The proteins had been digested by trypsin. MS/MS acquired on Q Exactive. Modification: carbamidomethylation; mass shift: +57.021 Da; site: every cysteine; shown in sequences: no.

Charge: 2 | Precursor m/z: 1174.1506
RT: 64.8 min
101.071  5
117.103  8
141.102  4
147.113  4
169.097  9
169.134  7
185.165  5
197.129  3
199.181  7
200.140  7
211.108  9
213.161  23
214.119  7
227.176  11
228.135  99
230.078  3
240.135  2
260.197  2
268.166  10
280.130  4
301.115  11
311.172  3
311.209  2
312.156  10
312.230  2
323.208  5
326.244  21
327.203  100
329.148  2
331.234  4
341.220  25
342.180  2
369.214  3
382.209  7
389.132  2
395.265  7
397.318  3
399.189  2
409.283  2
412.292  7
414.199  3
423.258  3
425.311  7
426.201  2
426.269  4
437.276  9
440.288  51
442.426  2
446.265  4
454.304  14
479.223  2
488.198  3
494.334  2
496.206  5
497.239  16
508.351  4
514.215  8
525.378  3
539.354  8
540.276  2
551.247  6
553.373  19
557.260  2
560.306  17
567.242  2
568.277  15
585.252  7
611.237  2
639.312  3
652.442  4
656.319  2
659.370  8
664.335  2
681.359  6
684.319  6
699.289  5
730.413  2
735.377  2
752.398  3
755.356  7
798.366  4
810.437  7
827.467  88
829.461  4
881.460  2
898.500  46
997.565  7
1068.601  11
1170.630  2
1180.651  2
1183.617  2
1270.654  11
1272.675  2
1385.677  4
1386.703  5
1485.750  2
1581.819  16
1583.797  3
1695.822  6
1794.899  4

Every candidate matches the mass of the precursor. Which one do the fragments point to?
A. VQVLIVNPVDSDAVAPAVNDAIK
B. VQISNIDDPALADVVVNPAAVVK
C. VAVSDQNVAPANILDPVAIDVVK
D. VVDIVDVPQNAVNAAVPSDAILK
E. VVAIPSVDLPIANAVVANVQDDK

A, VQVLIVNPVDSDAVAPAVNDAIK. Per candidate, the matched b and y ions number 21 for A, 3 for B, 1 for C, 2 for D and 1 for E.

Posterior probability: 99%
Fragment ions: y1+ at 147.11; y2+ at 260.20; y3+ at 331.23; y4+ at 446.27; y5+ at 560.31; y6+ at 659.37; y7+ at 730.41; y8+ at 827.47; y9+ at 898.50; y10+ at 997.57; y11+ at 1068.60; y12+ at 1183.62; y13+ at 1270.65; y14+ at 1385.68; y16+ at 1581.82; y18+ at 1794.90; b2+ at 228.14; b3+ at 327.20; b4+ at 440.29; b5+ at 553.37; b6+ at 652.44; y8-NH3+ at 810.44; y9-NH3+ at 881.46; b2-NH3+ at 211.11; b4-NH3+ at 423.26; a2+ at 200.14; a4+ at 412.29; a5+ at 525.38; internal AP-CO at 141.10; internal AP at 169.10; internal PV-CO at 169.13; internal VL-CO at 185.17; internal PV at 197.13; internal LI-CO at 199.18; internal VL at 213.16; internal VN at 214.12; internal LI at 227.18; internal ND at 230.08; internal APA at 240.14; internal VAP at 268.17; internal NDA at 301.12; internal VNP at 311.17; internal PVD at 312.16; internal VLI at 326.24; internal VND at 329.15; internal QVL at 341.22; internal PAVN at 382.21; internal DSDA at 389.13; internal PVDS at 399.19; internal NDAI at 414.20; internal VLIV at 425.31; internal NPVD at 426.20; internal QVLI at 454.30; internal PAVND at 497.24; internal PVDSD at 514.22; internal PAVNDA at 568.28; internal PVDSDA at 585.25; Q immonium at 101.07